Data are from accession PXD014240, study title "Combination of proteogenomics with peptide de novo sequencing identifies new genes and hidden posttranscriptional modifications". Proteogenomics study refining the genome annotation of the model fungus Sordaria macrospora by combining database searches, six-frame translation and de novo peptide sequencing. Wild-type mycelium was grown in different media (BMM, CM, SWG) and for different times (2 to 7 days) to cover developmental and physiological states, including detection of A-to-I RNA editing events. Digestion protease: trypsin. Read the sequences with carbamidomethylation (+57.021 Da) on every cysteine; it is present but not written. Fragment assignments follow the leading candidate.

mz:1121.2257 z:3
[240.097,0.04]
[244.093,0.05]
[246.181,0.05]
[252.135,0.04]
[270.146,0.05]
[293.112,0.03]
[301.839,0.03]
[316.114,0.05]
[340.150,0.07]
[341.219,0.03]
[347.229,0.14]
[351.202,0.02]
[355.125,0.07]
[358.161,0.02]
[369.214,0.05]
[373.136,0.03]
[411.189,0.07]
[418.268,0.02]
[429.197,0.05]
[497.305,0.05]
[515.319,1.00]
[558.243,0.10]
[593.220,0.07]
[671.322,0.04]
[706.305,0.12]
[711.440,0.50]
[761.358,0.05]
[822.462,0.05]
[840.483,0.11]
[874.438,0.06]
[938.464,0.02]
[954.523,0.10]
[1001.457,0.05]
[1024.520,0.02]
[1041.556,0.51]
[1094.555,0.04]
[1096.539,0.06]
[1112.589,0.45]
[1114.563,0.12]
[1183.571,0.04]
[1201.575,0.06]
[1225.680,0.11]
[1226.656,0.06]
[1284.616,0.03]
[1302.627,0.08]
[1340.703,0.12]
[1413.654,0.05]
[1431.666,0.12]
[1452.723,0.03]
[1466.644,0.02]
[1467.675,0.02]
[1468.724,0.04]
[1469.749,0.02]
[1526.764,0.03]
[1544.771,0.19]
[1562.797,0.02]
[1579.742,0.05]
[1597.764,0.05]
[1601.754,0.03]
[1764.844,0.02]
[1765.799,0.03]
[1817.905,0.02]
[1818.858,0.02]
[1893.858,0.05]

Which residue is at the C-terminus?
K (lysine).

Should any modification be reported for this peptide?
The answer is no.

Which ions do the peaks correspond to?
246.181 y2, 347.229 y3, 418.268 y4, 515.319 y5, 711.440 y7, 840.483 y8, 954.523 y9, 1041.556 y10, 1112.589 y11, 1225.680 y12, 1340.703 y13, 1817.905 y17, 358.161 b3, 429.197 b4, 558.243 b5, 671.322 b6, 1114.563 b10, 1302.627 b12, 1431.666 b13, 1544.771 b14, 1764.844 b16, 497.305 y5-18, 822.462 y8-18, 1024.520 y10-17, 340.150 b3-18, 411.189 b4-18, 1096.539 b10-18, 1183.571 b11-18, 1284.616 b12-18, 1413.654 b13-18, 1526.764 b14-18, 244.093 internal QD, 252.135 internal PAT-18, 270.146 internal PAT, 293.112 internal YE, 316.114 internal DAE, 355.125 internal EQD-18, 369.214 internal VPAT, 373.136 internal EQD

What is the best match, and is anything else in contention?
EIDAELSDKLSTEIGYEQDIASNEPVPATVK
Probability correct: 98%